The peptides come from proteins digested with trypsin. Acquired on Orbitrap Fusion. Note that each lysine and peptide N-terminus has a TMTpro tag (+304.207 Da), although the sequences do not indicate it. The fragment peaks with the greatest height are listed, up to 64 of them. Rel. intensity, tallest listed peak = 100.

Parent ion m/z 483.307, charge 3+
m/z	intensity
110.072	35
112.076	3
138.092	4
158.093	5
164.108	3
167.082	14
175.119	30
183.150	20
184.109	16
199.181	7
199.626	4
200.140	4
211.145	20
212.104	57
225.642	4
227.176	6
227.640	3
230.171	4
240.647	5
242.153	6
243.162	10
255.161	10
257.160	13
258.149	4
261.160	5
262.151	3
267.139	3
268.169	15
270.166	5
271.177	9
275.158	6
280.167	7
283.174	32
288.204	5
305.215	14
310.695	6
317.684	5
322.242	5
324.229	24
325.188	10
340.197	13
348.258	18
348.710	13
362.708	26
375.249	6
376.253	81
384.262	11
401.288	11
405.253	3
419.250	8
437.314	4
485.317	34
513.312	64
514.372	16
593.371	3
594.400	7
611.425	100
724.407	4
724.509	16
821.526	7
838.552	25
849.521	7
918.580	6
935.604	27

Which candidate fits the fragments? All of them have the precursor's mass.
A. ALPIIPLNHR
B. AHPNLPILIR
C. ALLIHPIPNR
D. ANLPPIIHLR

Option B.

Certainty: 99%
Annotated peaks: 175.119 (y1) | 288.204 (y2) | 401.288 (y3) | 514.372 (y4) | 611.425 (y5) | 724.509 (y6) | 838.552 (y7) | 935.604 (y8) | 376.253 (b1) | 513.312 (b2) | 257.160 (b2++) | 724.407 (b4) | 362.708 (b4++) | 419.250 (b5++) | 158.093 (y1-NH3) | 271.177 (y2-NH3) | 384.262 (y3-NH3) | 594.400 (y5-NH3) | 821.526 (y7-NH3) | 918.580 (y8-NH3) | 348.258 (a1) | 485.317 (a2) | 183.150 (int. LP-CO) | 184.109 (int. PN-CO) | 199.181 (int. IL-CO) | 211.145 (int. LP) | 212.104 (int. PN) | 227.176 (int. IL) | 324.229 (int. LPI) | 325.188 (int. PNL) | 437.314 (int. LPIL) | 110.072 (immonium H) | 305.215 (whole tag)